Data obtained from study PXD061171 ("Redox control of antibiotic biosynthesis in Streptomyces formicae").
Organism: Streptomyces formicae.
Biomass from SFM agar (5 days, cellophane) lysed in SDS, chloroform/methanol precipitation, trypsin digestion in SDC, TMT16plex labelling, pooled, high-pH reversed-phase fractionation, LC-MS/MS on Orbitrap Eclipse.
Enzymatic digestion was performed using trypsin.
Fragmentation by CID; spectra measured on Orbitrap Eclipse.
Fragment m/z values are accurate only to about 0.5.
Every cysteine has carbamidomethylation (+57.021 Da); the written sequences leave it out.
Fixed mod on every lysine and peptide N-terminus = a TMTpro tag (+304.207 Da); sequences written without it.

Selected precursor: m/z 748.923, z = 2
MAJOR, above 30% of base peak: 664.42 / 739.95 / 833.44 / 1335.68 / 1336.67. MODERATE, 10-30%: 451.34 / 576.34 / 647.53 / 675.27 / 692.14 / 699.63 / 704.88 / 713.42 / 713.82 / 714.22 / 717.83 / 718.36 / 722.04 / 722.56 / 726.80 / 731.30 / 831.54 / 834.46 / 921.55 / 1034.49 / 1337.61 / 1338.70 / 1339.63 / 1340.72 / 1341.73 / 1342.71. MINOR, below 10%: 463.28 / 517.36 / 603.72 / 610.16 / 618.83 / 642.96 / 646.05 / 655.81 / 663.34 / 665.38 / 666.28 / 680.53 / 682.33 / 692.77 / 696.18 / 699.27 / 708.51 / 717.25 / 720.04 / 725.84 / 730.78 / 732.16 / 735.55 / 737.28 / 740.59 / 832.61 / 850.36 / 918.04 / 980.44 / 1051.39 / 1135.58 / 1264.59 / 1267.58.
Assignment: GTLAADFAGTLR (high, 99%)
PTMs: only the fixed ones | Molecular formula: C60[13C]7H110N16[15N]2O20 | Monoisotopic mass: 1495.8319 Da | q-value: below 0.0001 | Precursor neutral mass: 1495.831 Da
Explained peaks: y6 = 664.42, b6 = 833.44, prec-H2O++ = 739.95, b4 = 647.53, b5 = 718.36, y9 = 921.55, y10 = 1034.49, b3 = 576.34, b6 isotope = 834.46, y5 = 517.36, y6 isotope = 665.38, y8 = 850.36, y11 = 1135.58, b8 = 1051.39, b7 = 980.44, b2 = 463.28